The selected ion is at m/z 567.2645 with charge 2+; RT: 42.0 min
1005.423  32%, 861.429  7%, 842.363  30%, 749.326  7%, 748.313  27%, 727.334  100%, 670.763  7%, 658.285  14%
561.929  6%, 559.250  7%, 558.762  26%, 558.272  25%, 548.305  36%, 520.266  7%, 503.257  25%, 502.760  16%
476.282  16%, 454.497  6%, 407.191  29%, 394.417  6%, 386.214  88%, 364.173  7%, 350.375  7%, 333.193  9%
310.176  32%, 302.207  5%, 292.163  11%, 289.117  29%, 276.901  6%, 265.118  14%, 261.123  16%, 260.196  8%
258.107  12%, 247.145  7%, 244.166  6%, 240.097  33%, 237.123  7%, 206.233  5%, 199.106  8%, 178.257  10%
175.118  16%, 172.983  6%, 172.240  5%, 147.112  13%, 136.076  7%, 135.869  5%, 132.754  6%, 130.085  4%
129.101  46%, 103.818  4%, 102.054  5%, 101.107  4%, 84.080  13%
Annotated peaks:
| m/z | ion |
|---|---|
| 175.118 | y1 +R |
| 386.214 | y3 +PN |
| 727.334 | y6 +PED |
| 364.173 | y6^2 |
| 842.363 | y7 +D |
| 1005.423 | y8 +Y |
| 292.163 | b2 +KY |
| 407.191 | b3 +D |
| 748.313 | b6 +PED |
| 101.107 | a1 |
| 84.080 | Imm-K-NH3 |
| 102.054 | Imm-E |
| 136.076 | Imm-Y |
Leading candidate: KYDPEDPNR
Confidence: almost certain
PTMs: none
Chemical formula: C48H72N14O18
Calculated monoisotopic mass: 1132.5149 Da
Mass error: -0.4 ppm
Matched intensity: 42%
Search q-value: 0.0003
Order taken from the database: P4-D6, P7-N8

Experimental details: Sample conditions: organism: Saccharomyces cerevisiae. The peptides come from proteins digested with trypsin. Fragmentation by HCD.